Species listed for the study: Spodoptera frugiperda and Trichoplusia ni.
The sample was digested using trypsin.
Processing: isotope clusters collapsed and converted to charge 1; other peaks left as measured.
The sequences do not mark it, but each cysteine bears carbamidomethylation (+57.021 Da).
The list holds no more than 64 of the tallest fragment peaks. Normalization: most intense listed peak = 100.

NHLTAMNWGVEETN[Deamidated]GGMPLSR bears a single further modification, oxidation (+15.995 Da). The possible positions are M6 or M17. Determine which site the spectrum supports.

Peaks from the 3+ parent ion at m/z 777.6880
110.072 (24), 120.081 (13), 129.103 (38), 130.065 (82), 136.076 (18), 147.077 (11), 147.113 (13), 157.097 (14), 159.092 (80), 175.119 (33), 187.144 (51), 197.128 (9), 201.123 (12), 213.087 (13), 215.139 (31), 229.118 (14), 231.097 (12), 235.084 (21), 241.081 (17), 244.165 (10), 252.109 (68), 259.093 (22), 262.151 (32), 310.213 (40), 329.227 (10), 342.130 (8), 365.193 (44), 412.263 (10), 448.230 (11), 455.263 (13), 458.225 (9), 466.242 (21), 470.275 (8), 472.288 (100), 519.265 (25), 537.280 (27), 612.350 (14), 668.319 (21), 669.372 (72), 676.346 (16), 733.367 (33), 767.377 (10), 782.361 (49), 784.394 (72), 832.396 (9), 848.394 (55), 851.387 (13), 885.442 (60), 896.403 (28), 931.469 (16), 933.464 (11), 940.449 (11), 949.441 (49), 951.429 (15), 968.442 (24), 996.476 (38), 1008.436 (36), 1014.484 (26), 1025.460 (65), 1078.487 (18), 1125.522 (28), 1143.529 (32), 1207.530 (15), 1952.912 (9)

The ions b7 at 782.361, y8 at 848.394 and b9 at 1025.460 fit M17 and not M6. The residue carrying it is M17: NHLTAMNWGVEETN[Deamidated]GGM[Oxidation]PLSR.

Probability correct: 99%
Fragment assignments: [(110.072, "imm. H"), (129.103, "internal-GV-CO"), (157.097, "internal-GV"), (159.092, "imm. W"), (175.119, "y1"), (187.144, "internal-LT-CO"), (197.128, "internal-LT-H2O"), (201.123, "internal-LS"), (213.087, "internal-ET-H2O"), (215.139, "internal-LT"), (229.118, "internal-VE"), (231.097, "internal-ET"), (235.084, "b2-NH3"), (241.081, "internal-EE-H2O"), (252.109, "b2"), (259.093, "internal-EE"), (262.151, "y2"), (365.193, "b3"), (448.230, "b4-H2O"), (455.263, "y4-NH3"), (466.242, "b4"), (472.288, "y4"), (519.265, "b5-H2O"), (537.280, "b5"), (612.350, "y6-CH4SO"), (668.319, "b6"), (669.372, "y7-CH4SO"), (676.346, "y6"), (733.367, "y7"), (782.361, "b7"), (784.394, "y8-CH4SO"), (848.394, "y8"), (885.442, "y9-CH4SO"), (940.449, "a8"), (949.441, "y9"), (968.442, "b8"), (1008.436, "b9-NH3"), (1014.484, "y10-CH4SO"), (1025.460, "b9"), (1078.487, "y10"), (1143.529, "y11-CH4SO"), (1207.530, "y11")]